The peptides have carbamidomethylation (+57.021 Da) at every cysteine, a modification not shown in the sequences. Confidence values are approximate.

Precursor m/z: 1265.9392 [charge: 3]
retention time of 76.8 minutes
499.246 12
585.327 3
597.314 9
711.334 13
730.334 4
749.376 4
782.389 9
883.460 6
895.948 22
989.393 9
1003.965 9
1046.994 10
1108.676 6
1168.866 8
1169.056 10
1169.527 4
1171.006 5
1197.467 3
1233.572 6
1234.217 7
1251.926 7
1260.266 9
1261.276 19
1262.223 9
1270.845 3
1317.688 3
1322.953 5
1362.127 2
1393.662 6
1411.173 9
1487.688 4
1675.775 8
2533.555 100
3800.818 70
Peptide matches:
- VLGDNPDLSVLIEGHTDDDPYAGSGPIANNWDLSTK (about even)
Measured neutral mass: 3794.796 Da
Assignments:
* 499.25 = b5
* 711.33 = b7
* 749.38 = y6
* 895.95 = y17(2+)
* 1169.06 = b22(2+)
* 1260.27 = p-NH3(3+)
* 1393.66 = y26(2+)

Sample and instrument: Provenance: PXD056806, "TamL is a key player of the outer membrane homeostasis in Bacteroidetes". Origin (species): Flavobacterium johnsoniae. Sample details: medium: CYE medium. The proteins were cleaved with trypsin. Spectra from timsTOF Pro.